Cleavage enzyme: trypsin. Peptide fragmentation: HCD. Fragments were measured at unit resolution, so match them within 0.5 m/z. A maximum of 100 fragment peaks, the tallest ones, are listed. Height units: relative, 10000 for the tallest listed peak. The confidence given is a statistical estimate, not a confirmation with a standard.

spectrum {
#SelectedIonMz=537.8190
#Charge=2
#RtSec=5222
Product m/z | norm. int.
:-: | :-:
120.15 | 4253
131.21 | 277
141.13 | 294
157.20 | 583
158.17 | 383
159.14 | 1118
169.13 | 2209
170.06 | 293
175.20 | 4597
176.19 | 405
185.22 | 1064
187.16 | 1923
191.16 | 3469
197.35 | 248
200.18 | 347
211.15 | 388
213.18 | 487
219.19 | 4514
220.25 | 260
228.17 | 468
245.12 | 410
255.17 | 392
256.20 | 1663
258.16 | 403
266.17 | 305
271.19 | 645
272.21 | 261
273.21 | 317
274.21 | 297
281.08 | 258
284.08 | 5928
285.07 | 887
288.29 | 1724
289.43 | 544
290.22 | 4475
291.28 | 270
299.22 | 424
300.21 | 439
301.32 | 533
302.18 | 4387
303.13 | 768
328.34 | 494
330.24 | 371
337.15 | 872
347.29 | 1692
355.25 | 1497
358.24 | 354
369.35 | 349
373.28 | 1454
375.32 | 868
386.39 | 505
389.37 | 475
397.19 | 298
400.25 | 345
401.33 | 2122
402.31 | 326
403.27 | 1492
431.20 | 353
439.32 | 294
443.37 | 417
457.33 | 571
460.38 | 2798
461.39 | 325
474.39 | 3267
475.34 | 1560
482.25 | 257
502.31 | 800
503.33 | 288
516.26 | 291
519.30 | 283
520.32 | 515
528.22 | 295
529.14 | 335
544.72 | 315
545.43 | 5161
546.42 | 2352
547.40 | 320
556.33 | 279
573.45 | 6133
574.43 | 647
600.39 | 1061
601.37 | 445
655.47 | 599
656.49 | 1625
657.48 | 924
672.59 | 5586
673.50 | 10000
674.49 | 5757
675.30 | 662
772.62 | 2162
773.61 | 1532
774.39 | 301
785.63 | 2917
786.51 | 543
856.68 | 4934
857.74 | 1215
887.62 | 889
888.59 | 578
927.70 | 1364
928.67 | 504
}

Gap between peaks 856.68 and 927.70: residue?
Taking the difference yields 71.02, in agreement with alanine (A), residue mass 71.04.

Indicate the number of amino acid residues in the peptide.
Length: 10 residues.

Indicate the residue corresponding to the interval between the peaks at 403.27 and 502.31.
The gap equals 99.04 and corresponds to valine (V), which has a residue mass of 99.07.

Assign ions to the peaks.
157.20 -> y1-H2O; 175.20 -> y1; 191.16 -> a2; 219.19 -> b2; 290.22 -> y2 or b3; 330.24 -> y3-NH3; 347.29 -> y3; 375.32 -> a4; 403.27 -> b4; 443.37 -> y4-NH3; 460.38 -> y4; 461.39 -> y4 iso1; 502.31 -> b5; 503.33 -> b5 iso1; 573.45 -> y5; 574.43 -> y5 iso1; 655.47 -> y6-NH3; 672.59 -> y6; 785.63 -> y7 or b8; 856.68 -> y8; 857.74 -> y8 iso1; 927.70 -> y9; 928.67 -> y9 iso1

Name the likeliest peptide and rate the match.
FAALVILGDR
Confidence: confident

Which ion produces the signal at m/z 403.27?
m/z 403.27 = b4; the first 4 residues (FAAL), charge 1+.

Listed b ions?
b2, b4 and b5.

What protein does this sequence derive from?
Small ribosomal subunit protein uS5 (rpsE, Q9RSL1), residues 39 to 48.